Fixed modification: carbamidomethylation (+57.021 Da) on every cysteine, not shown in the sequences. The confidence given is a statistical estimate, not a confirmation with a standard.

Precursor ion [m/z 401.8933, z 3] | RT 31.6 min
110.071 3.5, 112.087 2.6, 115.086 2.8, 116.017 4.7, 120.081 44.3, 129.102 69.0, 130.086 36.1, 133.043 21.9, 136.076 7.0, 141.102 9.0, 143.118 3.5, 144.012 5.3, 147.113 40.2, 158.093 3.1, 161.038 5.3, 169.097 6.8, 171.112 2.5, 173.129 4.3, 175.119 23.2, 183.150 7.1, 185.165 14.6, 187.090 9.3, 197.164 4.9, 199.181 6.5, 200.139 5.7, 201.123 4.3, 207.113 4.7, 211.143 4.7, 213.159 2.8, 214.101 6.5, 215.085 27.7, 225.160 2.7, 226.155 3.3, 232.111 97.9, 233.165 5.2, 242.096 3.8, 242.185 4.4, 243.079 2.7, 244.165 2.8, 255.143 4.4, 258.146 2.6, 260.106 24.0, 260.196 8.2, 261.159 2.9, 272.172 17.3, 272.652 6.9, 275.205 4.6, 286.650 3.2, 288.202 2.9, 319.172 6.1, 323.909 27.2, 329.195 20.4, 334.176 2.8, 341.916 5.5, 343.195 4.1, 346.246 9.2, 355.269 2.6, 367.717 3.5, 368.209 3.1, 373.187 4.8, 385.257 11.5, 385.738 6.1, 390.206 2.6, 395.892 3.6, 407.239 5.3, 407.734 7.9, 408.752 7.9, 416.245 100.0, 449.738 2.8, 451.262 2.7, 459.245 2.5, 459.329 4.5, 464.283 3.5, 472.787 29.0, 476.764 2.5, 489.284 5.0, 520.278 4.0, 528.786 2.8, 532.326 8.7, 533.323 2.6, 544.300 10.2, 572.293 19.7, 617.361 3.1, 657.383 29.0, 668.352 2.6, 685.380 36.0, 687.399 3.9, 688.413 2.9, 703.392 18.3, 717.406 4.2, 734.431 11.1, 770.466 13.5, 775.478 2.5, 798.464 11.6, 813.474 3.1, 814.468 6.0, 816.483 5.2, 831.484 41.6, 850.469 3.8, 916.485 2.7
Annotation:
| m/z | ion |
|---|---|
| 112.087 | R-NH3 immonium |
| 120.081 | F immonium |
| 129.102 | y1-H2O |
| 130.086 | y1-NH3 |
| 133.043 | a1 |
| 147.113 | y1 |
| 183.150 | internal LP-CO |
| 185.165 | internal VL-CO |
| 211.143 | internal LP |
| 213.159 | internal VL |
| 232.111 | a2 |
| 233.165 | internal FL-CO |
| 242.096 | b2-H2O |
| 242.185 | y2-H2O |
| 260.106 | b2 |
| 260.196 | y2 |
| 261.159 | internal FL |
| 367.717 | y6++ |
| 373.187 | b3 |
| 390.206 | b7-H2O++ |
| 395.892 | prec-H2O+++ |
| 407.734 | y7-NH3++ |
| 416.245 | y7++ |
| 464.283 | y4 |
| 472.787 | y8++ |
| 520.278 | b9-H2O++ |
| 572.293 | internal PNRGF |
| 685.380 | internal PNRGFL |
| 717.406 | y6-NH3 |
| 734.431 | y6 |
| 831.484 | y7 |
Top hit: CVLPNRGFLK
Probability: 99%
Next best: none found
Elemental formula: C54H90N16O13S
Calculated mass: 1202.6594 Da
Precursor mass error: -1.1 ppm
Explained intensity: 59%
Bond coverage: 6 of 9
Neutral mass: 1202.658 Da
Residues the ladder does not order: C1-V2, N5-R6, G7-F8

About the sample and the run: The sample: run type: standard. Fragmentation technique: HCD. The peptides are synthetic standards.